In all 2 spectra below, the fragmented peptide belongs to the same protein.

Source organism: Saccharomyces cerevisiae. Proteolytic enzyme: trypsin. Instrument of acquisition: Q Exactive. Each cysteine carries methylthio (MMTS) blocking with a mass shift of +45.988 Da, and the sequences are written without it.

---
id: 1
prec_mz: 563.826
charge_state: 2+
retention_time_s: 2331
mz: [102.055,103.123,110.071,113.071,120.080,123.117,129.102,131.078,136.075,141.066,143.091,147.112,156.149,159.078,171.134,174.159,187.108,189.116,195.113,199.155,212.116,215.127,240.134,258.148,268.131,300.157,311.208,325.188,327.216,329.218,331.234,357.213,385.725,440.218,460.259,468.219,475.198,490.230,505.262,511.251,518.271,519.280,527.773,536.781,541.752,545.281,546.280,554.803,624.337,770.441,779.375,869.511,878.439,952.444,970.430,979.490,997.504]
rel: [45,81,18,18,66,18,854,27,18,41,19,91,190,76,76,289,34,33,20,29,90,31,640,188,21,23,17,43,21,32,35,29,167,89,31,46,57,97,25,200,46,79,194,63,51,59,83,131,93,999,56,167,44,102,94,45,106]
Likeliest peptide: GTVVPNLDAIK (high)
Fragment assignments: y1+ = 147.11, y3+ = 331.23, y7+ = 770.44, y7++ = 385.73, y8+ = 869.51, b2+ = 159.08, b3+ = 258.15, b4+ = 357.21, y1-H2O+ = 129.10, b2-H2O+ = 141.07, b3-H2O+ = 240.13, a4+ = 329.22, internal-LDA = 300.16, internal-PNL = 325.19, internal-PNLD = 440.22, internal-PNLDA = 511.25, internal-PNLDAI = 624.34

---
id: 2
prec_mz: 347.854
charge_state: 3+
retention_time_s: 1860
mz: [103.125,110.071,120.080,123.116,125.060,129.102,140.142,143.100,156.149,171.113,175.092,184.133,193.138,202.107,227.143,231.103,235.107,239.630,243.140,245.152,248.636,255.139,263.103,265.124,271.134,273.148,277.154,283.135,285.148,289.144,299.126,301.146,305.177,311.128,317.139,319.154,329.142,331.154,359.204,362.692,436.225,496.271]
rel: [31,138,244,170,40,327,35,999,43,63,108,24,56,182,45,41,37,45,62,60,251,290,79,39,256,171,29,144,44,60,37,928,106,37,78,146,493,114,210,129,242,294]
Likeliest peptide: GLFDIHSPR (high)
Fragment assignments: y3+ = 359.20, y4+ = 496.27, y4++ = 248.64, y5++ = 305.18, y6++ = 362.69, y7++ = 436.23, b2+ = 171.11, y4-H2O++ = 239.63, immonium H = 110.07, immonium F = 120.08

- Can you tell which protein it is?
  5-methyltetrahydropteroyltriglutamate--homocysteine methyltransferase (MET6, P05694).

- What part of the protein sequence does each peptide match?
  GTVVPNLDAIK (254-264), GLFDIHSPR (700-708).

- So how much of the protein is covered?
  3%, that is 20 of 767 residues.